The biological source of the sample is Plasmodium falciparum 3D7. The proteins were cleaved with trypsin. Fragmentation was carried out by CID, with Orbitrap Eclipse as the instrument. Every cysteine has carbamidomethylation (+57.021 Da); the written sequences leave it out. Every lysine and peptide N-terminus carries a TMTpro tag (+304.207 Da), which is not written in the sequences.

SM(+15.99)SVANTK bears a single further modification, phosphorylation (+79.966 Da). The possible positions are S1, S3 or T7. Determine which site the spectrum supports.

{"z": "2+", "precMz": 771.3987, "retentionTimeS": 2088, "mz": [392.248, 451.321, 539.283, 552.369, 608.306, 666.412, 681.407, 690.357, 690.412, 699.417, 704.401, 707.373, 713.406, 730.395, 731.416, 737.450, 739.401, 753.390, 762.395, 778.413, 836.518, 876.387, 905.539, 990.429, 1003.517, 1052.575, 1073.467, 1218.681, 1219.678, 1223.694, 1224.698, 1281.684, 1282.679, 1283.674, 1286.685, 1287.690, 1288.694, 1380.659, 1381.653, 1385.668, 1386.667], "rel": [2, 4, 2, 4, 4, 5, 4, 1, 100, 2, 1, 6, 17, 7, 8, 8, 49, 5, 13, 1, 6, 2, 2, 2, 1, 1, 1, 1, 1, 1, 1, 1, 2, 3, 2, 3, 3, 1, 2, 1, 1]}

A fit to b1+ at 392.248, b2+ at 539.283 and y6+ at 1003.517 is obtained with S3 and not with S1. y3+ at 666.412, y4+ at 737.450 and y5+ at 836.518: consistent with S3, not with T7. Localized to S3: SM(+15.99)S(+79.97)VANTK.

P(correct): 0.99
Fragment annotation:
ion	m/z
b1+	392.248
y1+	451.321
b2+	539.283
y2+	552.369
b3-H3PO4+	608.306
y3+	666.412
b4-H3PO4+	707.373
y4+	737.450
p-CH4SO++	739.401
p-H2O++	762.395
b5-H3PO4+	778.413
y5+	836.518
b5+	876.387
y6-H3PO4+	905.539
b6+	990.429
y6+	1003.517
y7-H3PO4+	1052.575
b7-H2O+	1073.467